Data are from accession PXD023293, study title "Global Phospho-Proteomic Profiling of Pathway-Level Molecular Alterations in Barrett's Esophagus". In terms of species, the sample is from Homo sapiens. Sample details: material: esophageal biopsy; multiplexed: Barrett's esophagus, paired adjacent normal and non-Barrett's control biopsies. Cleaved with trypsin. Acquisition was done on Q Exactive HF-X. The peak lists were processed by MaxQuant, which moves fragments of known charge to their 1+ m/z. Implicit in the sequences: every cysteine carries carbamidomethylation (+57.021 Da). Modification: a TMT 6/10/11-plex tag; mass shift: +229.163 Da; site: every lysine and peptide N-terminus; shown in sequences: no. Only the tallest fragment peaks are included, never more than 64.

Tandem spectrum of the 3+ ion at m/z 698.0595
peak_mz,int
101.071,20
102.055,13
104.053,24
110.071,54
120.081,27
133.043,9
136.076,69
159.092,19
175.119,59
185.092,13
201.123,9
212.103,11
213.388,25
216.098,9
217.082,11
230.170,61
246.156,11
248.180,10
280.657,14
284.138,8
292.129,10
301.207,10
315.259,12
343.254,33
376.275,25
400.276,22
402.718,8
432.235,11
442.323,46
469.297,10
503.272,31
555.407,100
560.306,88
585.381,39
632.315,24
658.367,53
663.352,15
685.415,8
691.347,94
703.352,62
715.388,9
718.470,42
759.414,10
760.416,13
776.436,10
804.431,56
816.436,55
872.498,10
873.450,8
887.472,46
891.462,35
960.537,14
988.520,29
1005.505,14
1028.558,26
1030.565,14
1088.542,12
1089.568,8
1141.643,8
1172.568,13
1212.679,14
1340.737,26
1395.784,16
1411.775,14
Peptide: IVLYQTDASLTPWTVR (prob. 99%)
Theoretical neutral mass: 2091.1567 Da
Precursor error: -0.0 ppm
Matched intensity: 33%
Cleavages seen: 9 of 15
Source protein: Patatin-like phospholipase domain-containing protein 6 (PNPLA6, Q8IY17)
Location: 851-866
Observed mass: 2091.157 Da
Residues whose order the peaks leave open: Q5-D7, A8-S9, P12-V15
Identified fragments: 175.12 = y1 +R; 658.37 = y5; 759.41 = y6 +T; 872.50 = y7 +L; 1030.57 = y9 +AS; 343.25 = b1 +I; 442.32 = b2 +V; 555.41 = b3 +L; 718.47 = b4 +Y; 315.26 = a1; 101.07 = imm. Q; 136.08 = imm. Y; 159.09 = imm. W; 230.17 = tag ion